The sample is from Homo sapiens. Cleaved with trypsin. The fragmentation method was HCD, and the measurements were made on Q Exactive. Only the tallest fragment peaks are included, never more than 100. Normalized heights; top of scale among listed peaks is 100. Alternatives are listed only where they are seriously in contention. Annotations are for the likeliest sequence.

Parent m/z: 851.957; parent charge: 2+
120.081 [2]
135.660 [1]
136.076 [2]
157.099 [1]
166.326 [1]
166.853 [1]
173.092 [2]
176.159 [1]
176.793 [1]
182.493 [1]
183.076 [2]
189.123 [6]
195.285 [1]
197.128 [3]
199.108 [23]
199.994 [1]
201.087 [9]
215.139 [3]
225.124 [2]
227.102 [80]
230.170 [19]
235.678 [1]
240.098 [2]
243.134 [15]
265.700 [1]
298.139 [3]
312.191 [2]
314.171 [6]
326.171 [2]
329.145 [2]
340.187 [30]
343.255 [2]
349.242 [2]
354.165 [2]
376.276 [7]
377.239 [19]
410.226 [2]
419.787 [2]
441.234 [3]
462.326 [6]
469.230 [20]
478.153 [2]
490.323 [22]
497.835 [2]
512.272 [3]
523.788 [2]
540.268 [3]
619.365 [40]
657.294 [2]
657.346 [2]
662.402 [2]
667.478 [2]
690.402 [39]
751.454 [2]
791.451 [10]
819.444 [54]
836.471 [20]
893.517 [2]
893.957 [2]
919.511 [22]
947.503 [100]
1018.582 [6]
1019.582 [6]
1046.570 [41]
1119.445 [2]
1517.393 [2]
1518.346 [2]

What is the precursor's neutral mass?
Neutral mass = 2 × (m/z − 1.00728) = 1701.899 Da.

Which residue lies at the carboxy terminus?
Residue: valine (V).

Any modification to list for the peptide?
Yes, list a TMT 6/10/11-plex tag on the N-terminus.

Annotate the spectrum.
* 189.123 = y2
* 657.346 = y6
* 377.239 = b1
* 490.323 = b2
* 619.365 = b3
* 690.402 = b4
* 819.444 = b5
* 947.503 = b6
* 1046.570 = b7
* 349.242 = a1
* 462.326 = a2
* 791.451 = a5
* 919.511 = a6
* 1018.582 = a7
* 173.092 = EA-CO internal
* 183.076 = EA-H2O internal
* 197.128 = VP internal
* 199.108 = PE-CO internal
* 201.087 = EA internal
* 215.139 = IE-CO internal
* 225.124 = IE-H2O internal
* 227.102 = PE internal
* 243.134 = IE internal
* 314.171 = IEA internal
* 326.171 = VPE internal
* 329.145 = AEQ internal
* 340.187 = PEL internal
* 469.230 = PELE internal
* 540.268 = PELEA internal
* 120.081 = imm F
* 230.170 = tag ion
* 1019.582 = a7 13C

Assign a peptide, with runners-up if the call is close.
(+229.16)-FIEAEQVPELEAV
Reliability: confident

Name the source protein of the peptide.
Proteasome adapter and scaffold protein ECM29 (ECPAS, Q5VYK3), residues 250 to 262.

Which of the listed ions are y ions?
y2 and y6.

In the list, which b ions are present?
b1, b2, b3, b4, b5, b6 and b7.

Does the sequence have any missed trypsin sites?
None present.